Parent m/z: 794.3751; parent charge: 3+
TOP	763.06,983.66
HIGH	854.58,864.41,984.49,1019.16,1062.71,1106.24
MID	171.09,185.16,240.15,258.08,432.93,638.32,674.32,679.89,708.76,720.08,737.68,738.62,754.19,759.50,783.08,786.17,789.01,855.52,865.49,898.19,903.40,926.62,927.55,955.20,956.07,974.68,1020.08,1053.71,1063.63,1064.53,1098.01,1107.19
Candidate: GLSSAGGGSPHR[Label:13C(6)15N(4)]EDAQPEHSASAR[Label:13C(6)15N(4)] - 0.99
Chemical formula: C82[13C]12H149N27[15N]8O37 | Monoisotopic mass: 2380.1019 Da | Bond coverage: 11 of 23 | Protein's organism: Homo sapiens | Precursor neutral mass: 2380.103 Da | Order taken from the database: G1-L2, P10-Q16, P17-E18, H19-A23
Peak labels: 171.09 is b2, 185.16 is y1, 240.15 is b3-H2O, 258.08 is b3, 432.93 is y8^2, 638.32 is y6, 674.32 is b9, 679.89 is y20^3, 708.76 is y21^3, 737.68 is y13^2 or y22^3, 759.50 is b16^2, 854.58 is y15^2, 864.41 is y8, 865.49 is y8+i, 898.19 is y16^2, 926.62 is y17^2, 955.20 is y18^2, 983.66 is y19^2, 1019.16 is y20^2, 1053.71 is y21-H2O^2, 1062.71 is y21^2, 1106.24 is y22^2

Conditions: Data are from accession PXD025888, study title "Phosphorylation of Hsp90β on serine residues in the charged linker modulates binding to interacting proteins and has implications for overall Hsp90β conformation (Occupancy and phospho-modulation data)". Sample origin: Homo sapiens. Recorded on Orbitrap Fusion. Fragment m/z values are accurate only to about 0.5.